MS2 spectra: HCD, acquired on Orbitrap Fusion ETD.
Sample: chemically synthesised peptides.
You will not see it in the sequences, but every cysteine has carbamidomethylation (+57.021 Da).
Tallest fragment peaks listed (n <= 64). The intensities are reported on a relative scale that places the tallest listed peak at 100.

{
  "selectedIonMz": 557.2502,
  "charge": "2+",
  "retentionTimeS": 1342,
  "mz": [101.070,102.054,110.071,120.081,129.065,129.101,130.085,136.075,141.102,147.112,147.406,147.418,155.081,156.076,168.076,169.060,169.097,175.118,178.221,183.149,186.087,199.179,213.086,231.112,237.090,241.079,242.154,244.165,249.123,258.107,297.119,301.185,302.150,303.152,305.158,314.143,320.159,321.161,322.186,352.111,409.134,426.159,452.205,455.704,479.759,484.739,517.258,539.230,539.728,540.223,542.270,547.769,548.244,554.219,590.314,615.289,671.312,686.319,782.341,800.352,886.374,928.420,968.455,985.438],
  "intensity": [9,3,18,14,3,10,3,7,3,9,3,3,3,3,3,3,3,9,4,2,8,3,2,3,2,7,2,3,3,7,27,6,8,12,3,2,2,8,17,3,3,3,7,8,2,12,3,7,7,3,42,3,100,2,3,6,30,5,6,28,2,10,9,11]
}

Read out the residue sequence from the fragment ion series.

Precursor m/z = 557.2502, charge = 2+, neutral mass = 1112.486 Da.

For the y series, read from the C-terminus and start from water plus a proton (19.018):
y1 175.118: +156.100 = R
y2 322.186: +147.068 = F
y4 542.270: +220.084 = possibly G + Y (order not shown)
y5 671.312: +129.042 = E
y6 800.352: +129.040 = E
y7 928.420: +128.068 = Q
y8 985.438: +57.018 = G
Step from the final y ion to the whole peptide (MH+): 128.06 = Q

b ions in order from the N-terminus, measured from a proton (1.007):
b2 186.087: +185.080 = possibly A + N, or G + Q (order not shown)
b3 314.143: +128.056 = Q

These steps get as far as QGQEE[220.084 Da]FR, leaving the gaps open.

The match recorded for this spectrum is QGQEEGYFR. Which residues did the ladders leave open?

220.084 Da is GY, whose residues add up to 220.085.
Its calculated mass is 1112.489 Da, and the precursor gives 1112.486.

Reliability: very strong
Peak labels:
mz,ion
101.070,a1+
102.054,immonium E
120.081,immonium F
136.075,immonium Y
168.076,b2-H2O+
169.060,b2-NH3+
175.118,y1+
186.087,b2+
258.107,internal-QE
297.119,b3-NH3+
305.158,y2-NH3+
314.143,b3+
322.186,y2+
426.159,b4-NH3+
455.704,y7-H2O++
542.270,y4+
548.244,precursor-H2O++
554.219,b5-H2O+
671.312,y5+
782.341,y6-H2O+
800.352,y6+
928.420,y7+
985.438,y8+